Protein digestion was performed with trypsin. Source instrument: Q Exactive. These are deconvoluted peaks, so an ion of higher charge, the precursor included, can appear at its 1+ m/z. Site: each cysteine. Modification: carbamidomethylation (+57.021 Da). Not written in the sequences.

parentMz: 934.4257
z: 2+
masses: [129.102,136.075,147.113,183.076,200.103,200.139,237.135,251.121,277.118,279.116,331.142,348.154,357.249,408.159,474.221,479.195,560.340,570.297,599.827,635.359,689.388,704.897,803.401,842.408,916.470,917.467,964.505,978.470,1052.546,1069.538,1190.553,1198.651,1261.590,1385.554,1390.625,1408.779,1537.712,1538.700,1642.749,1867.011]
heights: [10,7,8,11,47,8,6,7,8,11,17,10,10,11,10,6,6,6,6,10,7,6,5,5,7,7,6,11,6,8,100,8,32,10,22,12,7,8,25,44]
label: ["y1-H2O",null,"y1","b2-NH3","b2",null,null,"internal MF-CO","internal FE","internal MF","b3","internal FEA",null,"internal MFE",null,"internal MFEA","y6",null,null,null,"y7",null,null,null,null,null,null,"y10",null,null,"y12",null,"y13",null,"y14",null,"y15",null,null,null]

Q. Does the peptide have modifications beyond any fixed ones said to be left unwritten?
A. Negative.

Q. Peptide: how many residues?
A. It contains 18 residues.

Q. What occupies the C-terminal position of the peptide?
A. Lysine (K).

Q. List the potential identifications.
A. AQMFEAPDSSDESGLGVK
Confidence: secure, 99%

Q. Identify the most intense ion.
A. At m/z 1190.553: y12, corresponding to the last 12 residues (PDSSDESGLGVK), charge 1+.

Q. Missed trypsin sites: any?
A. Missed cleavages: none.

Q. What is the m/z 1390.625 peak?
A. Peak at m/z 1390.625, assigned y14: the last 14 residues (EAPDSSDESGLGVK), charge 1+.